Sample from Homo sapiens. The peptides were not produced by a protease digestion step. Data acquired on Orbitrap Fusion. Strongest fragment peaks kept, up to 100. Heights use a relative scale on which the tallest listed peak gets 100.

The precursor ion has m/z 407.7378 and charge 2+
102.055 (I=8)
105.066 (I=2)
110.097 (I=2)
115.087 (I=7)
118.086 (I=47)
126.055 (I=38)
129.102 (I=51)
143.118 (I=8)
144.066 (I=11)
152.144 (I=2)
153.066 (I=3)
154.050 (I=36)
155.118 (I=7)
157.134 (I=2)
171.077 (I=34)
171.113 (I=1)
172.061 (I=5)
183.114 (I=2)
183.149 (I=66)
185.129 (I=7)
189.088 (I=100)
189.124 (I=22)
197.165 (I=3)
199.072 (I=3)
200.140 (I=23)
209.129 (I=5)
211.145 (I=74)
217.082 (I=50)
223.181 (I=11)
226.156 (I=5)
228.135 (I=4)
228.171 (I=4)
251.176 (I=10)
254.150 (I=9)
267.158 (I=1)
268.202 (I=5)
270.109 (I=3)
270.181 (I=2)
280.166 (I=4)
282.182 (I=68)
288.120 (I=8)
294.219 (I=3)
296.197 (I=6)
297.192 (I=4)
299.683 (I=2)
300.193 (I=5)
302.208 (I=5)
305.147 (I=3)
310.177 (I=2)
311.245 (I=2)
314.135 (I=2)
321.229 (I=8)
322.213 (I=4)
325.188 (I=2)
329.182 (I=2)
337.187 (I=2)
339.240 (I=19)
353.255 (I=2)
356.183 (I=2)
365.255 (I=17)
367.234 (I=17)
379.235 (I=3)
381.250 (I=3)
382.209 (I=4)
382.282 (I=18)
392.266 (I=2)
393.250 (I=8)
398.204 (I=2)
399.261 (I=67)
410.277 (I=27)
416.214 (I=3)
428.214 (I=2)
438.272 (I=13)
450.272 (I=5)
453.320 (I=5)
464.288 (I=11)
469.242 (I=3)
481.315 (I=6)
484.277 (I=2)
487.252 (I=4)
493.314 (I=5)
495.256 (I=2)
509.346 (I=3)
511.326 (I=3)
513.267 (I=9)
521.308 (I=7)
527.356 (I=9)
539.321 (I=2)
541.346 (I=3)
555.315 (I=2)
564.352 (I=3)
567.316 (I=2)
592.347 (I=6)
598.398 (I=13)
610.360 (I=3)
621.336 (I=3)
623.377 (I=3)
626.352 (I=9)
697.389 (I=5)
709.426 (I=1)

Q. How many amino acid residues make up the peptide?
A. 8 residues long.

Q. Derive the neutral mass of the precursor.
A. Result 813.461 Da; calc: (m/z − 1.00728) × 2.

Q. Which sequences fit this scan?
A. SEAKPLAV
Chance of being right: 0.99

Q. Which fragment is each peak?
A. 118.086 y1, 189.124 y2, 302.208 y3, 399.261 y4, 527.356 y5, 598.398 y6, 217.082 b2, 288.120 b3, 416.214 b4, 513.267 b5, 626.352 b6, 697.389 b7, 171.113 y2-H2O, 381.250 y4-H2O, 709.426 y7-H2O, 199.072 b2-H2O, 270.109 b3-H2O, 398.204 b4-H2O, 495.256 b5-H2O, 189.088 a2, 282.182 internal PLA, 297.192 internal AKP, 329.182 internal EAK, 339.240 internal KPL, 410.277 internal AKPL, 102.055 Imm-E

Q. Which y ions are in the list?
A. y1, y2, y3, y4, y5 and y6.